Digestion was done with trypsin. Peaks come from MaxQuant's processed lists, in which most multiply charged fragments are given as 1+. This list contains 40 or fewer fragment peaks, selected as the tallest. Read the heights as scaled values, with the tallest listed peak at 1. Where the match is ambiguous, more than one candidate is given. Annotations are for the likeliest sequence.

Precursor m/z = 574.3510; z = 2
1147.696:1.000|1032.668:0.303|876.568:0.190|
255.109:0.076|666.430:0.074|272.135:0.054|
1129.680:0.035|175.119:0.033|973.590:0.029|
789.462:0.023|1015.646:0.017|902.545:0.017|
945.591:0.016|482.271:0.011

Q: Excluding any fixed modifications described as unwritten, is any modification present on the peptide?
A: The answer is no.

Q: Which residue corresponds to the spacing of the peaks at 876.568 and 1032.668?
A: Subtraction gives 156.100, which matches the residue mass of arginine (R) (156.101).

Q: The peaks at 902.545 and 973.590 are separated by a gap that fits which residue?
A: The step is 71.045; alanine (A) has residue mass 71.037 and matches it.

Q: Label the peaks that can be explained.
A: 175.119 (y_1 +R), 666.430 (y_6), 876.568 (y_8 +PL), 1032.668 (y_9 +R), 272.135 (b_2 +DR), 482.271 (b_4 +PL), 789.462 (b_7 +PPL), 902.545 (b_8 +L), 973.590 (b_9 +A), 1015.646 (y_9-NH3), 255.109 (b_2-NH3), 945.591 (a_9), 1147.696 (precursor)

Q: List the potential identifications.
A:
1) DRPLPPLLAR (confidence 99%)

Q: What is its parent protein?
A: Chromodomain-helicase-DNA-binding protein Mi-2 homolog isoform X1 (LOC118266664, A0A2H1WZF7, Spodoptera frugiperda), residues 1398 to 1407 (other genes whose proteins hold it: 1).

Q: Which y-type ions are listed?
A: y1, y6, y8 and y9.

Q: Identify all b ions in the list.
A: b2, b4, b7, b8 and b9.

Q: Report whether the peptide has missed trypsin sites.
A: There are none.